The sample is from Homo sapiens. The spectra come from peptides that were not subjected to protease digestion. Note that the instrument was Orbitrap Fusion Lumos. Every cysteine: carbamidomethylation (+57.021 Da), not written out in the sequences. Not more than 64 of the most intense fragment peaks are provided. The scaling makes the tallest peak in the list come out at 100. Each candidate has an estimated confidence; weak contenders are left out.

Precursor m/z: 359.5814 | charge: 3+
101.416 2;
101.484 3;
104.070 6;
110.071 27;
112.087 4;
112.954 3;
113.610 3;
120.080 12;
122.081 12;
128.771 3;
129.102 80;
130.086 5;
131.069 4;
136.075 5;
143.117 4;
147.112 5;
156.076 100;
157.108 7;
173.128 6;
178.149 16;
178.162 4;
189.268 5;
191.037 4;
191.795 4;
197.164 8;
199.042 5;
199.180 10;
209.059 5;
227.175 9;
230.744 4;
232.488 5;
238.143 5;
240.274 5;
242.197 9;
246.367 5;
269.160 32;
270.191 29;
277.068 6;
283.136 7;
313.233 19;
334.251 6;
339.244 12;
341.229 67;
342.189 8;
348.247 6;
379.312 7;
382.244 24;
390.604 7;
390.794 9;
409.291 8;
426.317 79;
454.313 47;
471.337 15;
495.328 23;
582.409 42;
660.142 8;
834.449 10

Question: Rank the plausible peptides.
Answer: RIAIKILIH [0.99]

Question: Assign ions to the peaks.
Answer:
y1 +H	156.076
y2 +I	269.160
y3 +L	382.244
y4 +I	495.328
b2 +RI	270.191
b3 +A	341.229
b4 +I	454.313
b5 +K	582.409
b6^2 +I	348.247
b6-H2O^2	339.244
a2	242.197
a3	313.233
a4	426.317
IL-CO internal	199.180
IL internal	227.175
immonium H	110.071
immonium R-NH3	112.087

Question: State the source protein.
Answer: Sodium channel protein type 8 subunit alpha (SCN8A, Q9UQD0), residues 123 to 131.

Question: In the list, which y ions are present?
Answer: y1, y2, y3 and y4.

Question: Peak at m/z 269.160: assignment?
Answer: The peak at m/z 269.160 is the ion y2, which here means the last 2 residues (IH), charge 1+.